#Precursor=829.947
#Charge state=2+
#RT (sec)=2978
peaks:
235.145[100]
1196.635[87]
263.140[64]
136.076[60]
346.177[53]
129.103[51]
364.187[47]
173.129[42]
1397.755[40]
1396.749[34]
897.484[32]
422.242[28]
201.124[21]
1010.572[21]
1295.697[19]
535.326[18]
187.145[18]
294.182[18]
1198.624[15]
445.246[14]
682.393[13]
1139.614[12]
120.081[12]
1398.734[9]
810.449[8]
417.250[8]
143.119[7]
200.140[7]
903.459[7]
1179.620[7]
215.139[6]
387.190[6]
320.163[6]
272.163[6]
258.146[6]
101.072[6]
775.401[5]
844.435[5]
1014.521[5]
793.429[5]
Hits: {"YVTVGELSQFLGAKF": "very high, 99%"}
Monoisotopic mass: 1657.8716 Da; Explained intensity: 83%
Matched peaks: 294.18: y2, 422.24: y4, 535.33: y5, 682.39: y6, 810.45: y7, 897.48: y8, 1010.57: y9, 1139.61: y10, 1196.64: y11, 1295.70: y12, 1396.75: y13, 263.14: b2, 364.19: b3, 793.43: y7-NH3, 346.18: b3-H2O, 445.25: b4-H2O, 235.15: a2, 173.13: internal-VT-CO, 200.14: internal-AK, 201.12: internal-VT, 258.15: internal-TVG, 387.19: internal-TVGE, 101.07: imm. Q, 120.08: imm. F, 136.08: imm. Y, 1397.76: y13 M+1

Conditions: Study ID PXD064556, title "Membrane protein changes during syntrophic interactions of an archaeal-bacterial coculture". Species in the dataset: Nitratidesulfovibrio vulgaris str. Hildenborough and Methanococcus maripaludis S2. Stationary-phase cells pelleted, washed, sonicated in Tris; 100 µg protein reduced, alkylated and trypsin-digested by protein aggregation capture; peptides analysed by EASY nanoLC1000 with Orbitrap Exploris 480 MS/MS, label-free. Proteins were subjected to digestion with trypsin. Recorded with HCD fragmentation (instrument: Orbitrap Exploris 480).